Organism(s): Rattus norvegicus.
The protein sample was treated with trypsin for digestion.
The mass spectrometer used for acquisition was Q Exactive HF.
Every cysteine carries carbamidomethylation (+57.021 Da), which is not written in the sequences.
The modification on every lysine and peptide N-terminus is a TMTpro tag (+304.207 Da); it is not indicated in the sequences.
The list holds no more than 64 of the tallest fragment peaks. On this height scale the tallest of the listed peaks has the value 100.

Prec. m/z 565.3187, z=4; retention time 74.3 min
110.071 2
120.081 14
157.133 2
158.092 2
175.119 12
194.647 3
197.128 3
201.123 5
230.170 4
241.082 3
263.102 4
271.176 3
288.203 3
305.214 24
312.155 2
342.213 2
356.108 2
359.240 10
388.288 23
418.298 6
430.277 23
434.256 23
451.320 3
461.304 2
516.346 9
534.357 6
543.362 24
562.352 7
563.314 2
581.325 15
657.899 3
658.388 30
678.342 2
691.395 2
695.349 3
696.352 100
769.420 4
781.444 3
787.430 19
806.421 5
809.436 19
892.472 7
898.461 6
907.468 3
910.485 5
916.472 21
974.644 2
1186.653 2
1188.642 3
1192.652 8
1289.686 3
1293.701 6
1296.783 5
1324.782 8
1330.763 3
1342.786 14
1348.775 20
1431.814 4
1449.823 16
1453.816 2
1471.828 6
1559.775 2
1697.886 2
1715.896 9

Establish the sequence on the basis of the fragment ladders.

Precursor: m/z 565.3187; charge: 4+; neutral mass: 2257.246 Da.

The y ladder begins at 19.018 (water plus a proton) and is read from the C-terminus:
y1 175.119: +156.101 = R
y2 288.203: +113.084 = L/I
y3 359.240: +71.037 = A
y4 430.277: +71.037 = A
y5 543.362: +113.085 = L/I
y6 658.388: +115.026 = D
y7 787.430: +129.042 = E
y8 916.472: +129.042 = E
y9 1348.775: +432.303 = K(+304.21)
y10 1449.823: +101.048 = T
Interval from the last y ion to the full peptide (MH+): 808.43 = residues not identified by this step

b ladder (N-terminus first), start = proton (1.007):
b1 434.256: +433.249 = E with the terminal +304.21
b2 581.325: +147.069 = F
b3 696.352: +115.027 = D
b4 809.436: +113.084 = L/I
b5 910.485: +101.049 = T
b6 1342.786: +432.301 = K(+304.21)
b7 1471.828: +129.042 = E
b9 1715.896: +244.068 = tentatively D + E, order unknown

Answer: the peptide is EFDLTKEEDLAALR, with calculated mass 2257.245 Da. Telling L from I takes more than these masses.

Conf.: 99%
Fragment annotation:
120.081  Imm-F
158.092  y1-NH3
175.119  y1
263.102  internal-FD
271.176  y2-NH3
288.203  y2
305.214  tag ion
342.213  y3-NH3
359.240  y3
430.277  y4
434.256  b1
516.346  internal-TK-H2O
534.357  internal-TK
543.362  y5
562.352  internal-KE
563.314  b2-H2O
581.325  b2
658.388  y6
678.342  b3-H2O
691.395  internal-KEE
696.352  b3
769.420  y7-H2O
781.444  a4
787.430  y7
806.421  internal-KEED
809.436  b4
892.472  b5-H2O
898.461  y8-H2O
910.485  b5
916.472  y8
1324.782  b6-H2O
1330.763  y9-H2O
1342.786  b6
1348.775  y9
1431.814  y10-H2O
1449.823  y10
1453.816  b7-H2O
1471.828  b7
1697.886  b9-H2O
1715.896  b9